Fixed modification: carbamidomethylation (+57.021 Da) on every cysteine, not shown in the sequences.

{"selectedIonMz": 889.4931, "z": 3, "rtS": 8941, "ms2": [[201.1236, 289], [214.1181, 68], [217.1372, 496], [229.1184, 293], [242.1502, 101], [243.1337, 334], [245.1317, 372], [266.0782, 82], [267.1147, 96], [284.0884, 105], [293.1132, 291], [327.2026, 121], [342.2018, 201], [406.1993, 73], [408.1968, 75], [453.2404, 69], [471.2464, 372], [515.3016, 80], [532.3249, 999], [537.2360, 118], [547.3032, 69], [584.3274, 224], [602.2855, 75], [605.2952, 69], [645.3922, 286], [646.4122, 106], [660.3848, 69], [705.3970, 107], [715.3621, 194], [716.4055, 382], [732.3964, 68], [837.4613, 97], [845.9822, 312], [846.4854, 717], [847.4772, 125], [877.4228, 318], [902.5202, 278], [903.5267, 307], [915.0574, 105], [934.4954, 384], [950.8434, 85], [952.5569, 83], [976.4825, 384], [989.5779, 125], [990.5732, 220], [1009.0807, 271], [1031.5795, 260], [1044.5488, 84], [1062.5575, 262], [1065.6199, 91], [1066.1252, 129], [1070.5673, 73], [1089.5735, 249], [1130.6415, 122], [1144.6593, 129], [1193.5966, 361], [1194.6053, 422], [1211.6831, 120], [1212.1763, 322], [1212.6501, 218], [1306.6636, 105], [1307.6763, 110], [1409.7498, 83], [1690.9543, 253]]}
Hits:
- IMYELNVLPLAHQITTIAGNVLSR, 90%
Modifications: none; Calculated mass: 2665.4625 Da; Cleavages seen: 10 of 23; Protein match: DNA polymerase (NEMVEDRAFT_v1g168297, A7SAB6); Location: 551-574; Organism: Nematostella vectensis; Order not shown by the fragments: I1-M2, N6-V7, P9-A11, H12-Q13, T15-I17, A18-R24
Peak labels: a2 (217.1372), y7 (716.4055), b2 (245.1317), y22²⁺ 13C (1212.1763), y16²⁺ (845.9822), y17²⁺ (902.5202), y19²⁺ (1009.0807), y10 (1031.5795), y16 (1690.9543), y20²⁺ 13C (1066.1252), y11 (1144.6593), LNV internal (327.2026), y22²⁺ (1211.6831), b4 (537.2360), y13²⁺ (705.3970), IAG internal (242.1502), y16-NH3²⁺ (837.4613), y20²⁺ (1065.6199), b3 (408.1968), YEL internal (406.1993), PLAHQI internal (660.3848), y14-NH3²⁺ (732.3964)

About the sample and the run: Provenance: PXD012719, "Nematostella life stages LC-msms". The sample is from Nematostella vectensis. Cleaved with trypsin. Data were collected with HCD fragmentation on Q Exactive.